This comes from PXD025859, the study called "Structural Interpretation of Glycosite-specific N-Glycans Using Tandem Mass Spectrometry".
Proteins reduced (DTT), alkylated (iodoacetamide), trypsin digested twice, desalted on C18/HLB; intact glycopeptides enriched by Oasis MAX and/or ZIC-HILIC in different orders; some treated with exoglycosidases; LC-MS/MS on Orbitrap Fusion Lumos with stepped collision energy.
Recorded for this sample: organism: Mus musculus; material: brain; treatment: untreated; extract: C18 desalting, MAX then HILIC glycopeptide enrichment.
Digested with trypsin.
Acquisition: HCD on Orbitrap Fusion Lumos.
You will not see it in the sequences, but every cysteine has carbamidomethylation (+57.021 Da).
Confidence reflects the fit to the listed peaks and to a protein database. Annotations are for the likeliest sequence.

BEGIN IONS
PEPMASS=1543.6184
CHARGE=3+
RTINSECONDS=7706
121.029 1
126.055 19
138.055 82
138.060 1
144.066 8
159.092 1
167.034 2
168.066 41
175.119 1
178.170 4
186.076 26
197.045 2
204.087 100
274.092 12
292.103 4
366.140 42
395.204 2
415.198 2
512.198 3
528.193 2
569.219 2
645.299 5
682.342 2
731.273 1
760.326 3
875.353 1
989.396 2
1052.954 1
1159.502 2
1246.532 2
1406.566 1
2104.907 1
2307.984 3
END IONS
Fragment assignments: 138.055: HexNAc fragment; 144.066: HexNAc fragment; 159.092: imm. W; 168.066: HexNAc-2H2O; 175.119: y1+; 186.076: HexNAc-H2O; 204.087: HexNAc; 366.140: HexHexNAc; 395.204: y3+; 415.198: b3+; 512.198: HexHexNAcFuc; 528.193: Hex2HexNAc; 645.299: y5+; 760.326: y6+; 875.353: y7+; 989.396: y8+; 1052.954: Y0++; 1159.502: y10+; 1246.532: y11+; 1406.566: y12+; 2104.907: Y0+; 2307.984: Y1+
Interpretation: LDWLGNCSGLNDDSYGYR carrying about 2524 Da of N-glycan of unsettled composition, 0.90
Precursor neutral mass: 4627.833 Da